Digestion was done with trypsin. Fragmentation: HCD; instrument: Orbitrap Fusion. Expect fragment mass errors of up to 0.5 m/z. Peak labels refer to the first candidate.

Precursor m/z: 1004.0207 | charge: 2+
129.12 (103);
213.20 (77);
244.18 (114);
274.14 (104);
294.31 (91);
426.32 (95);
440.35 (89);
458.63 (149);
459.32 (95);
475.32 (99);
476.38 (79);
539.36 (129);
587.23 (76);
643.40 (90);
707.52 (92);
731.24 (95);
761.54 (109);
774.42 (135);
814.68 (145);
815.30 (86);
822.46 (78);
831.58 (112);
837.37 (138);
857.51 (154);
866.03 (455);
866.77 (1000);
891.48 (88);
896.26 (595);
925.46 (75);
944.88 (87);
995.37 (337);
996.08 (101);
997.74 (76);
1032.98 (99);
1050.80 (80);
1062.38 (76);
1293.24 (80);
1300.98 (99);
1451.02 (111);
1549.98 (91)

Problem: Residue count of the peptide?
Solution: It has 19 residues.

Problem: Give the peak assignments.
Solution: 274.14 = b_3 | 294.31 = y_2 | 440.35 = b_5-H2O | 458.63 = b_5 | 539.36 = b_6-H2O | 707.52 = y_6 | 822.46 = y_7 | 896.26 = y_17(2+) | 944.88 = y_18-H2O(2+) | 995.37 = precursor-H2O(2+) | 1050.80 = y_9 | 1300.98 = b_13 | 1451.02 = y_13 | 1549.98 = y_14

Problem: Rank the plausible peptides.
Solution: TDGALVSANKLDDTVNVFK [firm, 99%]

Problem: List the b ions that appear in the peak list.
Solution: b3, b5 and b13.

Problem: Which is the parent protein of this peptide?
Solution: Methanol dehydrogenase, alpha subunit (mxaF, A0A1P8QPB7), residues 368 to 386 (other genes whose proteins hold it: 1).